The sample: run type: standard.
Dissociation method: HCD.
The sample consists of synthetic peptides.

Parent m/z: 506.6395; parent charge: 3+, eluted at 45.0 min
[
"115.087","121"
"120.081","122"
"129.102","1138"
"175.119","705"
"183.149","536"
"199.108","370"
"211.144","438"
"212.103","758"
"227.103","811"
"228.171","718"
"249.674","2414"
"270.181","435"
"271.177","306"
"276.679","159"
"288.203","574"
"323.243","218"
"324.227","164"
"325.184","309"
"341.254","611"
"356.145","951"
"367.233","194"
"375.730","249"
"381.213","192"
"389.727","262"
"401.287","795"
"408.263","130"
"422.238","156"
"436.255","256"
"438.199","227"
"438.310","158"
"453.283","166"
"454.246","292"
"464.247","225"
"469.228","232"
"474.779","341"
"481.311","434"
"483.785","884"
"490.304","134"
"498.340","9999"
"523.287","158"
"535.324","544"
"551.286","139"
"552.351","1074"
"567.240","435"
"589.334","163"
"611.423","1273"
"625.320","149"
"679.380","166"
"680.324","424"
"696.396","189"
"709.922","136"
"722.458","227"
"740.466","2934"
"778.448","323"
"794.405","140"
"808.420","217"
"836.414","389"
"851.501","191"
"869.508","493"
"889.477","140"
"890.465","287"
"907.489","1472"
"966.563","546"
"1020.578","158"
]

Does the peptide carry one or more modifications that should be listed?
No.

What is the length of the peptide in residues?
Residues: 13.

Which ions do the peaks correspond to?
| m/z | ion |
|---|---|
| 175.12 | y1 |
| 199.11 | PE-CO internal |
| 211.14 | b2-NH3 |
| 212.10 | PN internal |
| 227.10 | PE internal |
| 228.17 | b2 |
| 249.67 | y4 2+ |
| 271.18 | y2-NH3 |
| 276.68 | b5 2+ |
| 288.20 | y2 |
| 323.24 | b3-H2O |
| 324.23 | b3-NH3 |
| 325.18 | LPN internal |
| 341.25 | b3 |
| 356.15 | PEE internal |
| 381.21 | b7-NH3 2+ |
| 389.73 | b7 2+ |
| 401.29 | y3 |
| 422.24 | LPNP internal |
| 438.20 | PNPE internal |
| 438.31 | b4 |
| 453.28 | KLPN internal |
| 454.25 | b8 2+ |
| 469.23 | PEEI internal |
| 474.78 | y8-H2O 2+ |
| 481.31 | y4-NH3 |
| 483.79 | y8 2+ |
| 498.34 | y4 |
| 535.32 | b5-NH3 |
| 552.35 | b5 |
| 567.24 | PNPEE internal |
| 589.33 | y10 2+ |
| 611.42 | y5 |
| 680.32 | PNPEEI internal |
| 709.92 | y12 2+ |
| 722.46 | y6-H2O |
| 740.47 | y6 |
| 778.45 | b7 |
| 851.50 | y7-H2O |
| 869.51 | y7 |
| 889.48 | b8-H2O |
| 890.47 | b8-NH3 |
| 907.49 | b8 |
| 966.56 | y8 |
| 1020.58 | b9 |

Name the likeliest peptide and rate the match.
VKLPNPEEIPILR [almost certain]

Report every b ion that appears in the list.
b2, b3, b4, b5, b7, b8 and b9.

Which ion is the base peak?
The signal at m/z 498.340 corresponds to y4, namely the last 4 residues (PILR), charge 1+.

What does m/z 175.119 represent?
That peak, m/z 175.119, is y1: the last residue (R), charge 1+.

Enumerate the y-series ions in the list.
y1, y2, y3, y4, y5, y6, y7, y8, y10 and y12.